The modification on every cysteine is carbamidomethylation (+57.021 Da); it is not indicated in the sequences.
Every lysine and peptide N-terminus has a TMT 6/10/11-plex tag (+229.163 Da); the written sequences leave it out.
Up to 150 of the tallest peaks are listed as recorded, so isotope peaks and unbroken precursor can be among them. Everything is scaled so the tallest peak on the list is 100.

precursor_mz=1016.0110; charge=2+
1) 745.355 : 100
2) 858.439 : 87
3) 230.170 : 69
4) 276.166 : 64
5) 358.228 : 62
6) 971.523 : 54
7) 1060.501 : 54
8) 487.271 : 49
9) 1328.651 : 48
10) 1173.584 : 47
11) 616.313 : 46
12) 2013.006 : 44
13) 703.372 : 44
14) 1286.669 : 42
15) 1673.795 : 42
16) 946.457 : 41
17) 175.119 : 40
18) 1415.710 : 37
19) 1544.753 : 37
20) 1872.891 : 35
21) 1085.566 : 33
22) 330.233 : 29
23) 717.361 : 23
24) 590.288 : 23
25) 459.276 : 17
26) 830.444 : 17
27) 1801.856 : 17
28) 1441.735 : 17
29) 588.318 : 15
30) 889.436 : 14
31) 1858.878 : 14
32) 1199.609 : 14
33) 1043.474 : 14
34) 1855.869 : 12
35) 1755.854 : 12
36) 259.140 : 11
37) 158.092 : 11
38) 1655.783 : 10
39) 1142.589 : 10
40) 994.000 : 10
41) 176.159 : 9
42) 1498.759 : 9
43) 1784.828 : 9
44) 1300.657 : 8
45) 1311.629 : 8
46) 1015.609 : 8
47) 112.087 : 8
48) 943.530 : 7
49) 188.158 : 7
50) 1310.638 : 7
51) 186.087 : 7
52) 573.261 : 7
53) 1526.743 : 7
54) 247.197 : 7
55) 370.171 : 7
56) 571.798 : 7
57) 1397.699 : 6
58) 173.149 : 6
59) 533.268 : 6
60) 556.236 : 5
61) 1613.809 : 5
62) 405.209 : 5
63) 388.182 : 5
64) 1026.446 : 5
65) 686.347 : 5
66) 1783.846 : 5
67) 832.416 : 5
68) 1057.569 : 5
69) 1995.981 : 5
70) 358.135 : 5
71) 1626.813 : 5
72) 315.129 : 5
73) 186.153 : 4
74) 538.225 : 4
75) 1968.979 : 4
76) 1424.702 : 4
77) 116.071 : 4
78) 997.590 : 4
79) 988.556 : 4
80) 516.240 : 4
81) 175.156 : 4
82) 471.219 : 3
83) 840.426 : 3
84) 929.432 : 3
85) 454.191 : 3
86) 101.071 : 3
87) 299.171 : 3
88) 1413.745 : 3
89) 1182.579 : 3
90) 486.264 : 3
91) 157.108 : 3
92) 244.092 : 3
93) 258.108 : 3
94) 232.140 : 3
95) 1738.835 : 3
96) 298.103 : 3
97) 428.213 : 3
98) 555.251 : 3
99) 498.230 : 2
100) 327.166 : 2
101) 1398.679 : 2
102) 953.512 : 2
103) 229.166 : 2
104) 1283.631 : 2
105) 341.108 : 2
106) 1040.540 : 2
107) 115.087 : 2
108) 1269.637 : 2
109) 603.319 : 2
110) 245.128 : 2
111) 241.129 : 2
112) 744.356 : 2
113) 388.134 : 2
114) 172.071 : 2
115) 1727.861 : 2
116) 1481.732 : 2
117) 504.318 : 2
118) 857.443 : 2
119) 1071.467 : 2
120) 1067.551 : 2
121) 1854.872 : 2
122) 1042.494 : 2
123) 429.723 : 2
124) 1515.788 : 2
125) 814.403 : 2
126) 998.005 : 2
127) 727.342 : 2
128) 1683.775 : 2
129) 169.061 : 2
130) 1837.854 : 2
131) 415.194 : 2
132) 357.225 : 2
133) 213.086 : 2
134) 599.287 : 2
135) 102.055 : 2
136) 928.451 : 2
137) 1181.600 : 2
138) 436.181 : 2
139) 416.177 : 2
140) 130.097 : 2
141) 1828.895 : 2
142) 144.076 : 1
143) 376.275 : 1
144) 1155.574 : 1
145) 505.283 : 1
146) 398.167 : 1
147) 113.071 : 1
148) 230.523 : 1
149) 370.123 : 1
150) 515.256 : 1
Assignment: QEEELLNGGEIGQETR - 99%
Molecular formula: C81[13C]4H140N23[15N]O33
Calculated mass: 2030.0119 Da
Precursor error: -2.2 ppm
Share of listed intensity explained: 82%
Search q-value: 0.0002
Protein match: Aspartyl/glutamyl-tRNA(Asn/Gln) amidotransferase subunit B (gatB, P64201)
Protein positions: 231-246
Organism: Staphylococcus aureus
Residues the ladder does not order: none
Peak assignments: y1 (175.119) | y2 (276.166) | y3 (405.209) | y4 (533.268) | y5 (590.288) | y6 (703.372) | y7 (832.416) | y8 (889.436) | y9 (946.457) | y10 (1060.501) | y11 (1173.584) | y12 (1286.669) | y13 (1415.710) | y14 (1544.753) | y15 (1673.795) | b1 (358.228) | b2 (487.271) | b3 (616.313) | b4 (745.355) | b5 (858.439) | b6 (971.523) | b7 (1085.566) | b8 (1142.589) | b9 (1199.609) | b10 (1328.651) | b11 (1441.735) | b12 (1498.759) | b13 (1626.813) | b14 (1755.854) | y1-H2O (157.108) | y1-NH3 (158.092) | y2-NH3 (259.140) | y3-NH3 (388.182) | y4-H2O (515.256) | y4-NH3 (516.240) | y5-NH3 (573.261) | y6-NH3 (686.347) | y7-H2O (814.403) | y9-H2O (928.451) | y9-NH3 (929.432) | y10-H2O (1042.494) | y10-NH3 (1043.474) | y11-H2O (1155.574) | y12-NH3 (1269.637) | y13-H2O (1397.699) | y13-NH3 (1398.679) | y14-H2O (1526.743) | y15-H2O (1655.783) | b3-NH3 (599.287) | b4-H2O (727.342) | b5-H2O (840.426) | b6-H2O (953.512) | b7-H2O (1067.551) | b9-H2O (1181.600) | b9-NH3 (1182.579) | b10-H2O (1310.638) | b10-NH3 (1311.629) | b11-NH3 (1424.702) | b12-NH3 (1481.732) | b14-NH3 (1738.835) | a1 (330.233) | a2 (459.276) | a3 (588.318) | a4 (717.361) | a5 (830.444) | a6 (943.530) | a7 (1057.569) | a10 (1300.657) | a11 (1413.745) | a14 (1727.861) | internal NG-CO (144.076) | internal NG (172.071) | internal GQ (186.087) | internal GGE (244.092) | internal QE (258.108) | internal IGQ (299.171) | internal GQE (315.129) | internal NGGE (358.135) | internal EEE-H2O (370.123) | internal EEE (388.134) | internal GQET (416.177) | internal EIGQ (428.213) | imm. Q (101.071) | imm. E (102.055) | imm. R-NH3 (112.087) | cleaved tag (230.170)

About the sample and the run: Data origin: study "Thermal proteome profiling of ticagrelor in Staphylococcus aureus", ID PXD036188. The biological material was derived from Staphylococcus aureus. Conditions of this sample: tmt mix: ticagrelor doses and temperatures (2D thermal proteome profiling). Digestion enzyme: trypsin. The instrument in this experiment was Q Exactive.